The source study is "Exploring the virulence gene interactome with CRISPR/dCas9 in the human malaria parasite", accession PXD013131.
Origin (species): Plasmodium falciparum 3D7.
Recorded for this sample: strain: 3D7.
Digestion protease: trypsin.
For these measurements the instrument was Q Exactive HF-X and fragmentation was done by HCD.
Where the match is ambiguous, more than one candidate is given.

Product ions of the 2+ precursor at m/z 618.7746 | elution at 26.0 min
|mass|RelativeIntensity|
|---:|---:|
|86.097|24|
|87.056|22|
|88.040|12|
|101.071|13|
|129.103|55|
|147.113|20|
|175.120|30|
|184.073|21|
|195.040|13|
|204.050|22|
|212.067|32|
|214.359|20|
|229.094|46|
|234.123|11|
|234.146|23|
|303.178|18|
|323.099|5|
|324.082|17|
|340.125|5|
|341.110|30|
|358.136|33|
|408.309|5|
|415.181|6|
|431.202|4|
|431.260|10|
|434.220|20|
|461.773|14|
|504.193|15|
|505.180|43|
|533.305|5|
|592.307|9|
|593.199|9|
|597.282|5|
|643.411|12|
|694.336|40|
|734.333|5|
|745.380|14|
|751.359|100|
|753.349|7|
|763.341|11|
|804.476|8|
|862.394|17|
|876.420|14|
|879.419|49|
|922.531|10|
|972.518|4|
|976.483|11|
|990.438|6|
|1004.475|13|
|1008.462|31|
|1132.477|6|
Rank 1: NNEQGPYMQR (high)
Mods: none | Formula: C50H77N17O18S | Precursor mass error: -0.5 ppm | Explained intensity: 51% | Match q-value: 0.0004 | Source protein: RNA-binding protein, putative (PF3D7_1360900.1, C0H5J5) | Location: 368-377 | Neutral mass: 1235.535 Da | Order taken from the database: none
Identified fragments: 751.359 (y6), 879.419 (y7), 229.094 (b2), 694.336 (y5), 358.136 (b3), 212.067 (b2-17), 1008.462 (y8), 341.110 (b3-17), 175.120 (y1), 87.056 (a1), 434.220 (y3), 303.178 (y2), 862.394 (y7-17), 101.071 (immonium Q), 597.282 (y4), 734.333 (y6-17), 340.125 (b3-18)